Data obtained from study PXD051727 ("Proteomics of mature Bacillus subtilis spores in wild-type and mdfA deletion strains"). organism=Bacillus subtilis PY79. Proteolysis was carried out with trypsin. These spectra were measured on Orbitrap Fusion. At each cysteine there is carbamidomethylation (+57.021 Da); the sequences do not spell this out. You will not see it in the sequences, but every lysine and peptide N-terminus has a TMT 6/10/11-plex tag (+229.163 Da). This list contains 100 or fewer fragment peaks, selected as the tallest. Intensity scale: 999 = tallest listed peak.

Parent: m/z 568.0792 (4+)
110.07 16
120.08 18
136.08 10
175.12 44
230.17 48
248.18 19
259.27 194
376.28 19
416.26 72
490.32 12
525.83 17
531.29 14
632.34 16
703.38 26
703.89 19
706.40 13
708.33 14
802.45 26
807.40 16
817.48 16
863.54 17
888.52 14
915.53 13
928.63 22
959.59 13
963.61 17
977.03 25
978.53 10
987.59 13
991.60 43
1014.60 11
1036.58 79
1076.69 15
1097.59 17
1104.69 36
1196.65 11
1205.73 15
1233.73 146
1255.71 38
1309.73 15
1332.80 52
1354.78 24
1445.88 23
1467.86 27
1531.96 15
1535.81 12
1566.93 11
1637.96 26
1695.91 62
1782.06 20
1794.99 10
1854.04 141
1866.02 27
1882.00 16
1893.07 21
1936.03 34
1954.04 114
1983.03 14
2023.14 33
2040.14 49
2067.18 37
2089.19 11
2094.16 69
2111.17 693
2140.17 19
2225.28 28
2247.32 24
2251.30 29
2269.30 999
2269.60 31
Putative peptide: FKEGAIEVLVATDVAAR, carrying a sodium ion in place of a proton (+21.982 Da) at an undetermined site [90%]
Fragment annotation: 175.12 (y1+), 416.26 (y4+), 531.29 (y5+), 632.34 (y6+), 703.38 (y7+), 802.45 (y8+), 915.53 (y9+), 1014.60 (y10+), 703.89 (y14++), 1535.81 (y15+), 1893.07 (y16+), 863.54 (b3+), 991.60 (b5+), 1104.69 (b6+), 1255.71 (b7+), 1354.78 (b8+), 1467.86 (b9+), 1566.93 (b10+), 1637.96 (b11+), 1854.04 (b13+), 963.61 (a5+), 1076.69 (a6+), 2269.30 (precursor+), 120.08 (F immonium), 230.17 (tag ion)